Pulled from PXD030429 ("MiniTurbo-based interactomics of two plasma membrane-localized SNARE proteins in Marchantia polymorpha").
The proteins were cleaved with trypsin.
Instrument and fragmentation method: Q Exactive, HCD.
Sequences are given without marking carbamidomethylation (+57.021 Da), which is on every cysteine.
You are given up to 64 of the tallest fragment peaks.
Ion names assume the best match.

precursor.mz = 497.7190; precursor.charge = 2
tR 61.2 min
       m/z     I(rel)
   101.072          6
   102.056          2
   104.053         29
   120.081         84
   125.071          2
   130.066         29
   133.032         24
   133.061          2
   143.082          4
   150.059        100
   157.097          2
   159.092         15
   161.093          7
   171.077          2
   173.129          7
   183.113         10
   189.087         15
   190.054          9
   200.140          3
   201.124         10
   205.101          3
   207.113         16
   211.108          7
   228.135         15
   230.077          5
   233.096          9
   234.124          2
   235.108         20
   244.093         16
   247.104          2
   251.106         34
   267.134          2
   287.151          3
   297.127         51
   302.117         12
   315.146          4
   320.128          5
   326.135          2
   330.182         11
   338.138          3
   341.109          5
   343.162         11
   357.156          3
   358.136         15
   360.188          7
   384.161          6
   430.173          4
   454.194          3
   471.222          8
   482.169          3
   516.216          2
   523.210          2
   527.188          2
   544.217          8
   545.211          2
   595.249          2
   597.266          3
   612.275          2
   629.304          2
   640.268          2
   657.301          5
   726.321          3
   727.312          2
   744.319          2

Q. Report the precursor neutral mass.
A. The m/z less the proton mass (1.00728), all multiplied by 2, is 993.423 Da.

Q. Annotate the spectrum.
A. 101.072 (immonium Q), 104.053 (immonium M), 150.059 (y1), 159.092 (immonium W), 200.140 (a2), 211.108 (b2-NH3), 228.135 (b2), 233.096 (y2-H2O), 251.106 (y2), 320.128 (y3-H2O), 326.135 (b3-NH3), 338.138 (y3), 343.162 (b3), 358.136 (internal-NDQ), 430.173 (internal-DQW), 454.194 (b4-NH3), 471.222 (b4), 544.217 (internal-NDQW), 629.304 (a5), 640.268 (b5-NH3), 657.301 (b5), 726.321 (b6-H2O), 727.312 (b6-NH3)

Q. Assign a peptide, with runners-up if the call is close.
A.
* LNDQWSTM, probability 0.99

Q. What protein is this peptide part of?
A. ATP synthase epsilon chain, chloroplastic (atpE, P06285), residues 52 to 59.

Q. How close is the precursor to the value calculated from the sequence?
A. A theoretical m/z of 497.7186 puts the error at +0.9 ppm.

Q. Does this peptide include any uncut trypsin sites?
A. There are none.

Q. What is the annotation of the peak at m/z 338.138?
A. m/z 338.138 is assigned as y3, that is, the last 3 residues (STM), charge 1+.